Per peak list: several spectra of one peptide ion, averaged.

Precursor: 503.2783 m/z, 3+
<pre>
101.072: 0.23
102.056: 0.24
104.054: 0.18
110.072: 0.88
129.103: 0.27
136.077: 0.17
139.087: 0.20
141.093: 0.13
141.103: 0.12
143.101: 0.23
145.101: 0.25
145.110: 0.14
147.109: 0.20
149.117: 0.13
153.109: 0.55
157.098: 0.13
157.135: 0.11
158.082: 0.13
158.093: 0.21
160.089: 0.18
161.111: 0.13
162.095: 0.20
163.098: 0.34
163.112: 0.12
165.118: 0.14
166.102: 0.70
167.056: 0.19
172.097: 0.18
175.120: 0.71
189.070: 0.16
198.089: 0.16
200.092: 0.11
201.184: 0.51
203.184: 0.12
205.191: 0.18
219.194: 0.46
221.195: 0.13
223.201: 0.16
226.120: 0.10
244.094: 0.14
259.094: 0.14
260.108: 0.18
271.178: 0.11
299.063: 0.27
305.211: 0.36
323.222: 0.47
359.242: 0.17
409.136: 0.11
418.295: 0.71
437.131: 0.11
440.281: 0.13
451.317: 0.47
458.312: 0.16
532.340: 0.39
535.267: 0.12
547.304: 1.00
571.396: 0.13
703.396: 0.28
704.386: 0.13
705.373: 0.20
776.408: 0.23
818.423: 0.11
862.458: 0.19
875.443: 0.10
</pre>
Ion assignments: {"547.304": "y5", "175.120": "y1", "418.295": "b1", "532.340": "b2", "305.211": "cleaved tag", "703.396": "y7", "158.093": "y1-NH3", "862.458": "b6", "260.108": "internal GMA", "104.054": "imm(M)", "359.242": "y3", "271.178": "y2-NH3", "818.423": "y8", "875.443": "y9"}
Match: (itraq8)-INTGDGVGMAIR
Confidence: 99%
Modifications: an iTRAQ 8-plex tag on the N-terminus
Calculated monoisotopic mass: 1506.8131 Da
Matched intensity: 30%
Cleavages seen: 9 of 11
Taxon: Escherichia coli
Order not shown by the fragments: G8-M9, A10-I11

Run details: Sample organism: Escherichia coli. Peptide fragmentation: HCD.